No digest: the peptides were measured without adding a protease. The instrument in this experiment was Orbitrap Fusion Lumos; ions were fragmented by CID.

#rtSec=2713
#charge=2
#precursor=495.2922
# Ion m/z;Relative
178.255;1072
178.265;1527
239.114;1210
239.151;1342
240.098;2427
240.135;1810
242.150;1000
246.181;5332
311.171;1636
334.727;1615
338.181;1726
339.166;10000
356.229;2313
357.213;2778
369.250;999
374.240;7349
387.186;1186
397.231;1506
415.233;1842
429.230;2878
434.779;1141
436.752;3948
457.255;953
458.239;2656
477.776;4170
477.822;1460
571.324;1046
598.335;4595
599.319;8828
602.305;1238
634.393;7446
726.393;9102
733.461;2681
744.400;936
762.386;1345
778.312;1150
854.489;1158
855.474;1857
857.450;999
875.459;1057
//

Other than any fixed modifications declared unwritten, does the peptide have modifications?
No, none.

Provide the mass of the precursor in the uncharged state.
988.570 Da. Working: subtract the proton mass 1.00728 from the m/z, then multiply by 2.

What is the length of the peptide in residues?
8 residues.

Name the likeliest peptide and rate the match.
QQVFIQKV - 0.99

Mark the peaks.
239.114 is b2-H2O, 240.098 is b2-NH3, 242.150 is internal IQ, 246.181 is y2, 338.181 is b3-H2O, 339.166 is b3-NH3, 356.229 is y3-H2O, 357.213 is y3-NH3, 374.240 is y3, 436.752 is b7²⁺, 598.335 is b5-H2O, 599.319 is b5-NH3, 634.393 is y5, 726.393 is b6-H2O, 733.461 is y6, 744.400 is b6, 854.489 is b7-H2O, 855.474 is b7-NH3

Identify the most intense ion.
m/z 339.166 = b3-NH3; the first 3 residues (QQV), charge 1+ after loss of ammonia.

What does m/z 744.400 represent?
m/z 744.400 is assigned as b6, that is, the first 6 residues (QQVFIQ), charge 1+.